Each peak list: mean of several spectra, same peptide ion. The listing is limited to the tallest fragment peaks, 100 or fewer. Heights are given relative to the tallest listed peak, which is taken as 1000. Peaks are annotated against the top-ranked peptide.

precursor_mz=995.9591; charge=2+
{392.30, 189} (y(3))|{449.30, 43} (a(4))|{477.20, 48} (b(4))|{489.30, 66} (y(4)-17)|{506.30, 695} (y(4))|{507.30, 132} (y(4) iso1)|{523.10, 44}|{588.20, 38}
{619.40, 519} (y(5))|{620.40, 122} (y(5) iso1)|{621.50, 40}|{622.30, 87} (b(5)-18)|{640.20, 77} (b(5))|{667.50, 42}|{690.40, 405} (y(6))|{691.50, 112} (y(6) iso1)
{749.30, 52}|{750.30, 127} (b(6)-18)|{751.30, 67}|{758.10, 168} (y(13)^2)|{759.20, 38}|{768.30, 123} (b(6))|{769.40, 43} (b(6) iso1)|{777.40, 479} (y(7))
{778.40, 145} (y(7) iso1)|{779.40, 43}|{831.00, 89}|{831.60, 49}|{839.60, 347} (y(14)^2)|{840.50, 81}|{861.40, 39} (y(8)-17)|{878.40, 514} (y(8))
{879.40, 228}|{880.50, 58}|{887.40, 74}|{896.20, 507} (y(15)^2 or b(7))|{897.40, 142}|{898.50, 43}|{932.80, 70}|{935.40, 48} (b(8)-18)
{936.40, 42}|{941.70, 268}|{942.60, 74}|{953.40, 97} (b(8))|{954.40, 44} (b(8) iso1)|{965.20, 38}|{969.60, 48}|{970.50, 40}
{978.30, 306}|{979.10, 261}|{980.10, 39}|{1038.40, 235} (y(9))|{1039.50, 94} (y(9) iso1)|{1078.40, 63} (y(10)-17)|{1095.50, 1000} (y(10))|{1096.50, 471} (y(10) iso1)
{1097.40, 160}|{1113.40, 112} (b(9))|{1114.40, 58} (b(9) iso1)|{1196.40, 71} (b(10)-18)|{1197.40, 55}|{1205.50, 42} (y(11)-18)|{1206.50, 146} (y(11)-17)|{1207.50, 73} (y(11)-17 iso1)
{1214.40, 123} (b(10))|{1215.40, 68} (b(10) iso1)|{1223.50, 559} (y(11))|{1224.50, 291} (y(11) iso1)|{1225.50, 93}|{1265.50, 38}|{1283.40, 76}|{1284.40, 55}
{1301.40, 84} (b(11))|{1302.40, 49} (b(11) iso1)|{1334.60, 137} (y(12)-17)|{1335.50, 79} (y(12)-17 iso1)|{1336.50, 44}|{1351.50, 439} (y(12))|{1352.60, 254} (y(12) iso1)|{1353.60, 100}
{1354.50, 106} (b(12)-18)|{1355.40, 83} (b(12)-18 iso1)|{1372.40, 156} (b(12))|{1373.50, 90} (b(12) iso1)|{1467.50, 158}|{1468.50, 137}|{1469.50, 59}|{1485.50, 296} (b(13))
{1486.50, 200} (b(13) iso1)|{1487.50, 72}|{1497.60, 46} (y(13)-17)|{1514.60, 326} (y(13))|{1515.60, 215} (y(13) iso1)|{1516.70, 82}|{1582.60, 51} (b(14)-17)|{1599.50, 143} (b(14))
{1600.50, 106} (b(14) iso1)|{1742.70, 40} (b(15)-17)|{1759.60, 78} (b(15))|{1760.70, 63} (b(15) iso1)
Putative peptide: VTLYYQQGC(+57.02)TSALNC(+57.02)GR
Match confidence: 0.99
Alternative assignments: nothing close
Modifications: carbamidomethylation on C9 and carbamidomethylation on C15 | Monoisotopic mass: 1989.9037 Da | Explained intensity: 77% | Backbone bonds with an ion: 13 of 16

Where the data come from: In terms of species, the sample is from Gallus gallus. Fragmented using CID. Fragment tolerance: 0.5 m/z.